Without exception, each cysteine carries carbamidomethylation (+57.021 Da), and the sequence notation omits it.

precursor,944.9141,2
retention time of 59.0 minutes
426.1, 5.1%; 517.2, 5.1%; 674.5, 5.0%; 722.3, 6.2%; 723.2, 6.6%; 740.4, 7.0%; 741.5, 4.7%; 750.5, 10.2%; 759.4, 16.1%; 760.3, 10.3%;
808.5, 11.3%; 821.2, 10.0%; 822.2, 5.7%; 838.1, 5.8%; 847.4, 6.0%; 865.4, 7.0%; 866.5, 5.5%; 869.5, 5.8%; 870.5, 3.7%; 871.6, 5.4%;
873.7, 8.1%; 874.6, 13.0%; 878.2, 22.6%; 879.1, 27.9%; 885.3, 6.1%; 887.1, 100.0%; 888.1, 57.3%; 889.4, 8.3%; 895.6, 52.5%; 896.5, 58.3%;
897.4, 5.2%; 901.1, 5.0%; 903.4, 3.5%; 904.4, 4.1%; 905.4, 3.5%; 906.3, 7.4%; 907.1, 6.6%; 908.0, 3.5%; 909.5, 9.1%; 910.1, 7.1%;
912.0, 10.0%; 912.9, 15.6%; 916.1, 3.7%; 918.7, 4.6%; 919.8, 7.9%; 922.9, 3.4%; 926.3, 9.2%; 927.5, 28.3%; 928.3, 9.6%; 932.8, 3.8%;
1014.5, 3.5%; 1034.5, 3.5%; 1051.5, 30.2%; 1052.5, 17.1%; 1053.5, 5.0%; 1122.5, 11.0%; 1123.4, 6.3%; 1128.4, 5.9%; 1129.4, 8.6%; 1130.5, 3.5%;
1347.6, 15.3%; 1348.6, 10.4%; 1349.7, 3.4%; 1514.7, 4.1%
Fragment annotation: 517.2 y_4 | 759.4 y_6 +NQ | 1051.5 y_8 +YE | 1122.5 y_9 +A | 1347.6 y_11 +PQ | 674.5 y_11(2+) | 1514.7 y_12 +S(ph) | 808.5 y_13(2+) +T | 838.1 b_7 | 1034.5 y_8-17 | 740.4 b_7-98 | 821.2 b_7-17 | 903.4 b_8-98 | 895.6 p-98(2+) | 760.3 y_6 isotope | 822.2 b_7-17 isotope | 1052.5 y_8 isotope | 1123.4 y_9 isotope | 1348.6 y_11 isotope
Possible peptides:
#1 CLTS(ph)PQAYENQEQLK	90%
#2 CLT(ph)SPQAYENQEQLK	10%
Chemical formula: C76H122N21O31PS
Precursor mass error: +3.3 ppm
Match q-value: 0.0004
Order not fixed by the main ion series: C1-L2, P5-Q6, Y8-E9, N10-Q11, E12-K15

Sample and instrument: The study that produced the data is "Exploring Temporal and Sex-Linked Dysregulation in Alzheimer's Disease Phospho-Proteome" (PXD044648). The sample comes from Mus musculus. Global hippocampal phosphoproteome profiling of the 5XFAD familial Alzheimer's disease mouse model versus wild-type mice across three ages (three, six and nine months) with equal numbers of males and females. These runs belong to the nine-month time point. The sample: material: hippocampus; time: 9 months of age; extract: TiO2-enriched phosphopeptides. The protein sample was treated with trypsin for digestion. Mass spectrometer: LTQ Orbitrap Elite. Fragmentation method: CID. The fragment scans are low resolution (about ±0.5 m/z).